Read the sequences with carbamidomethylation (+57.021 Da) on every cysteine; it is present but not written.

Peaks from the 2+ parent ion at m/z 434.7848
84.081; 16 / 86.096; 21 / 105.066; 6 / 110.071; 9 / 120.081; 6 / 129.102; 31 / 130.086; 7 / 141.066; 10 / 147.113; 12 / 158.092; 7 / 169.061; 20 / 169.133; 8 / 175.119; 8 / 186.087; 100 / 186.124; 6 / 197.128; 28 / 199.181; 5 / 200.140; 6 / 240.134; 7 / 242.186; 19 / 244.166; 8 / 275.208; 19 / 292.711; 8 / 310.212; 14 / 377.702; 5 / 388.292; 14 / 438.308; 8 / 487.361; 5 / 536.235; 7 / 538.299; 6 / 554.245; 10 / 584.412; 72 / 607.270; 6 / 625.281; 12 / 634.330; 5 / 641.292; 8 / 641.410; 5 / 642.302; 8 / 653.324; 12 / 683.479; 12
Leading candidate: ANVPVIKK, probability 0.99
Modified residues: none | Elemental formula: C40H73N11O10 | Precursor mass error: +1.0 ppm | Bond coverage: 6 of 7 | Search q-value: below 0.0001 | Source protein: Pyrophosphate--fructose 6-phosphate 1-phosphotransferase (PFKII, A0A125YKV6) | Position in protein: 535-542 | Measured neutral mass: 867.555 Da | Order not shown by the fragments: A1-N2
Peak identities: imm K-NH3 at 84.081, imm L/I at 86.096, y1-H2O at 129.102, y1-NH3 at 130.086, y1 at 147.113, a2 at 158.092, b2-NH3 at 169.061, VP-CO internal at 169.133, b2 at 186.087, VP internal at 197.128, IK internal at 242.186, y2 at 275.208, y5++ at 292.711, PVI internal at 310.212, y3 at 388.292, PVIK internal at 438.308, y4 at 487.361, y5 at 584.412, y6 at 683.479

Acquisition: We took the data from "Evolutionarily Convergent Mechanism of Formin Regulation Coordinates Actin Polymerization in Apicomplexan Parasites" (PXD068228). The sample under study is from Toxoplasma gondii ME49. The sample: strain: ME49; extract: in-gel tryptic digest. Enzymatic digestion was performed using trypsin. The peptides were measured on Orbitrap Eclipse.